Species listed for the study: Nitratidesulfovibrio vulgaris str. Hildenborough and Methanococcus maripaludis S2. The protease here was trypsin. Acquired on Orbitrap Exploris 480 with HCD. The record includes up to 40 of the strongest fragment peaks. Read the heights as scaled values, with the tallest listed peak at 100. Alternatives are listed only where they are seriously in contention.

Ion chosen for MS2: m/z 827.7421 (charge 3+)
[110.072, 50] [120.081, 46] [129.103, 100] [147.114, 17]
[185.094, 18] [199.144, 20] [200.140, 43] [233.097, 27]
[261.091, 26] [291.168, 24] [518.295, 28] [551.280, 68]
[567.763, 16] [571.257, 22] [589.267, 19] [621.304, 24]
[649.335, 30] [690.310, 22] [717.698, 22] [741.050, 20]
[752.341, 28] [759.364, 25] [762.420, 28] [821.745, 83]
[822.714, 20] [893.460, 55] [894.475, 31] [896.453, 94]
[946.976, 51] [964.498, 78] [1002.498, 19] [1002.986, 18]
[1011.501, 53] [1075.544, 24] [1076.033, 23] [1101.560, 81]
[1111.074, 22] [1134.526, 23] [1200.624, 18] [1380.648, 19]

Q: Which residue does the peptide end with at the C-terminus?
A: That is lysine (K).

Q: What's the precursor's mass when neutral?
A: The calculation (m/z − 1.00728) × 3 returns 2480.204 Da.

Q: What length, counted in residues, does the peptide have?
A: 23 residues in total.

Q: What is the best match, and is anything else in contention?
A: EMAKETPFAEFVHAMLMGGLGSK - secure

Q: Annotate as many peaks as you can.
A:
110.072,imm. H
120.081,imm. F
129.103,y1-H2O
147.114,y1
200.140,int(AK)
233.097,a2
261.091,b2
291.168,y3
518.295,y6
551.280,y11^2
567.763,b10^2
571.257,b5-H2O
589.267,b5
649.335,y7
690.310,b6
741.050,y21^3
759.364,b13^2
762.420,y8
821.745,prec-H2O^3
893.460,y9
896.453,y17^2
946.976,y18^2
964.498,y10
1002.498,y19-H2O^2
1002.986,y19-NH3^2
1011.501,y19^2
1075.544,y20^2
1101.560,y11
1111.074,y21^2
1134.526,b10
1200.624,y12
1380.648,b12